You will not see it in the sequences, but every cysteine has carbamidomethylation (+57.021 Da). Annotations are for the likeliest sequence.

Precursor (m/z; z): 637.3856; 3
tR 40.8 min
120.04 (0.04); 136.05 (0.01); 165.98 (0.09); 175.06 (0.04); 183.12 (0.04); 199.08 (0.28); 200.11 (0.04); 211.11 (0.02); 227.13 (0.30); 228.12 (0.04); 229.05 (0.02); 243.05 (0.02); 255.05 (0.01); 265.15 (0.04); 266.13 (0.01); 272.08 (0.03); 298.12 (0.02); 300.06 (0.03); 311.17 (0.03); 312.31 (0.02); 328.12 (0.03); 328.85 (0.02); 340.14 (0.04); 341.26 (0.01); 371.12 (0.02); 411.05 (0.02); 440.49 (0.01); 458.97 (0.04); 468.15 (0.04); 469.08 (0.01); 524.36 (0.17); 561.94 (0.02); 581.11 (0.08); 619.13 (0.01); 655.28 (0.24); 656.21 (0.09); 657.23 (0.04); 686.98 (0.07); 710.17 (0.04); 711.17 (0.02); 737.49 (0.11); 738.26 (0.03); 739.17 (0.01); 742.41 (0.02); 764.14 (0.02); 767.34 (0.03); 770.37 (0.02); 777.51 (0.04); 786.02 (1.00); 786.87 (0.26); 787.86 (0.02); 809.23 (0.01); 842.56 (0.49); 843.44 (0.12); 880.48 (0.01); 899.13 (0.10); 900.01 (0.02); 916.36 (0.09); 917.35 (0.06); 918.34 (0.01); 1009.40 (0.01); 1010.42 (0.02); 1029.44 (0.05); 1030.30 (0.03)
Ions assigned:
* 175.06 = y1
* 199.08 = a2
* 227.13 = b2
* 328.12 = y6^2
* 340.14 = b3
* 524.36 = y10^2 or b10^2
* 581.11 = y11^2
* 655.28 = y6
* 656.21 = y6 iso1
* 686.98 = y13^2
* 737.49 = y14^2
* 786.02 = y15^2
* 842.56 = y16^2
* 899.13 = y17^2
* 916.36 = y9-H2O
* 917.35 = y9-H2O iso1
Peptide: LLLPTVLLLAADPVANVR and a sodium ion in place of a proton (+21.982 Da), position not fixed by the fragments
P(correct): 90%
Protein match: Serine/threonine-protein phosphatase PP2A 65 kDa regulatory subunit (Pp2A-29B, P36179)
Taxon: Drosophila melanogaster
Neutral mass: 1909.135 Da

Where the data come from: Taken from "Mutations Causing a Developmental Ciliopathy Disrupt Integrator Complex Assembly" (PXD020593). Species listed for the study: Drosophila melanogaster and Homo sapiens. The sample: strain: S2. The protein sample was treated with trypsin for digestion. Source instrument: Orbitrap Fusion. Expect fragment mass errors of up to 0.5 m/z.